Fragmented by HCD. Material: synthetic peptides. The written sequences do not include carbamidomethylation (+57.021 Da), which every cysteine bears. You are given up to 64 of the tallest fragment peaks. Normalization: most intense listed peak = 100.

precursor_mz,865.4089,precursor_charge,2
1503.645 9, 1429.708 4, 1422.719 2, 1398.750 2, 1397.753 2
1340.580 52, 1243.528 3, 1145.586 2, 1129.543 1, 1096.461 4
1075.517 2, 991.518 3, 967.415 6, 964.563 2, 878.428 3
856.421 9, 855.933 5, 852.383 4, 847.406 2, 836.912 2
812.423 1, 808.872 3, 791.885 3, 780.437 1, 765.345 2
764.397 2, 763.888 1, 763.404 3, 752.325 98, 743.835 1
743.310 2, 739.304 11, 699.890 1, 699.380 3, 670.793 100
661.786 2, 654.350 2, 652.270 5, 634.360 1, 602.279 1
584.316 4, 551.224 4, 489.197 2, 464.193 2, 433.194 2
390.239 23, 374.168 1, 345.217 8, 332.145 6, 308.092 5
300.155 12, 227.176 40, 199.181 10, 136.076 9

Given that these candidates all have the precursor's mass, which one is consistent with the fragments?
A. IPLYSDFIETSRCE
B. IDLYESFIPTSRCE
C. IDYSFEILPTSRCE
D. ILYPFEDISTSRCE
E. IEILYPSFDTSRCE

Selected: D, ILYPFEDISTSRCE. A count of matched b and y ions gives 8 for A, 7 for B, 7 for C, 22 for D and 7 for E.

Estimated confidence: 0.99
Interpreted peaks: y2 = 308.092, y3 = 464.193, y4 = 551.224, y5 = 652.270, y6 = 739.304, y7 = 852.383, y8 = 967.415, y9 = 1096.461, y10 = 1243.528, y11 = 1340.580, y11^2 = 670.793, y12 = 1503.645, y12^2 = 752.325, y13^2 = 808.872, b2 = 227.176, b3 = 390.239, b5 = 634.360, b6 = 763.404, b7 = 878.428, b8 = 991.518, b12 = 1422.719, b13^2 = 791.885, y11-18^2 = 661.786, a2 = 199.181, internal PFED = 489.197, internal PFEDI = 602.279, immonium Y = 136.076